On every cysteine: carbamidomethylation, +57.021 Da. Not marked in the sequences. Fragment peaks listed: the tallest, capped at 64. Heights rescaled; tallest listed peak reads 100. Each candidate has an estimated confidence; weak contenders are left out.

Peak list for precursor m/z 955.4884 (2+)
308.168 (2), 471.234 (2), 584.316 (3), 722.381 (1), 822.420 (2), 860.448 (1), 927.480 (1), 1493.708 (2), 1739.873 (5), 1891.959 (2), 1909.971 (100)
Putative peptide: GLHYLHTIDLTDNELR
Conf.: 0.90
Alternative assignments: none close
Modified residues: none; Backbone bonds with an ion: 7 of 15; Precursor neutral mass: 1908.962 Da
Fragment annotation:
308.168 b3
471.234 b4
584.316 b5
822.420 b7
860.448 y7
1493.708 b13
1739.873 y14
1909.971 p

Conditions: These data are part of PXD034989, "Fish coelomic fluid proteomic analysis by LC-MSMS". Cleavage enzyme: trypsin. The mass spectrometer used for acquisition was timsTOF Pro.